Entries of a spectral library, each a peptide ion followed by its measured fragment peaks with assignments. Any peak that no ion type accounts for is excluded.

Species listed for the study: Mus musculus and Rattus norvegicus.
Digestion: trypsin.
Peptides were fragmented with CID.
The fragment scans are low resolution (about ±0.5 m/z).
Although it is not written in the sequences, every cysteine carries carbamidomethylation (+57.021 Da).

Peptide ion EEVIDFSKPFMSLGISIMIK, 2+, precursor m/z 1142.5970
391.23 : 3 = y3
568.26 : 6 = b5-H2O
586.27 : 2 = b5
591.41 : 8 = y5
592.37 : 2 = y5 isotope
704.43 : 3 = y6
733.41 : 4 = b6
761.52 : 6 = y7
762.48 : 2 = y7 isotope
802.49 : 5 = b7-H2O
820.53 : 4 = b7
850.15 : 7 = y15^2
874.49 : 5 = y8
907.64 : 4 = y16^2
943.60 : 2 = y9-H2O
948.62 : 2 = b8
961.59 : 8 = y9
962.62 : 4 = y9 isotope
964.11 : 5 = y17^2
1013.78 : 7 = y18^2
1092.64 : 6 = y10
1318.71 : 8 = y12-H2O
1336.80 : 100 = y12
1337.79 : 50 = y12 isotope
1464.87 : 8 = y13
1465.92 : 6 = y13 isotope
1551.91 : 12 = y14
1552.86 : 9 = y14 isotope
1693.93 : 5 = b15
1694.86 : 3 = b15 isotope
1699.09 : 6 = y15
1699.99 : 3 = y15 isotope
1814.05 : 5 = y16
1815.07 : 6 = y16 isotope
Match confidence: confident, 99%

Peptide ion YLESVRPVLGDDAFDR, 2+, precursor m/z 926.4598
508.21 : 82 = y4
509.20 : 8 = y4 isotope
606.27 : 5 = y5-NH3
623.24 : 76 = y5
624.31 : 13 = y5 isotope
680.42 : 5 = y12^2
720.29 : 10 = y6-H2O
723.91 : 54 = y13^2
738.45 : 5 = y6
748.36 : 26 = b6
795.36 : 14 = y7
845.03 : 5 = y15^2
944.54 : 5 = b8
1057.71 : 8 = b9
1086.47 : 8 = y10-H2O
1104.53 : 84 = y10
1105.54 : 25 = y10 isotope
1114.60 : 5 = b10
1229.65 : 89 = b11
1230.78 : 30 = b11 isotope
1243.67 : 8 = y11-NH3
1344.67 : 100 = b12
1345.75 : 30 = b12 isotope
1415.80 : 7 = b13
1429.80 : 5 = y13-NH3
1677.83 : 54 = b15
1678.88 : 22 = b15 isotope
Match confidence: confident, 99%

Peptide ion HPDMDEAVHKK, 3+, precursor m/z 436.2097
235.16 : 14 = b2
291.69 : 16 = y5^2
347.24 : 42 = y6-H2O^2
356.28 : 20 = y6^2
412.27 : 28 = y3
479.34 : 9 = y8^2
481.36 : 8 = b4
511.53 : 11 = y4
536.94 : 22 = y9^2
580.78 : 33 = b10^2
585.27 : 100 = y10^2
596.30 : 23 = b5
725.26 : 15 = b6
796.30 : 10 = b7
Match confidence: confident, 99%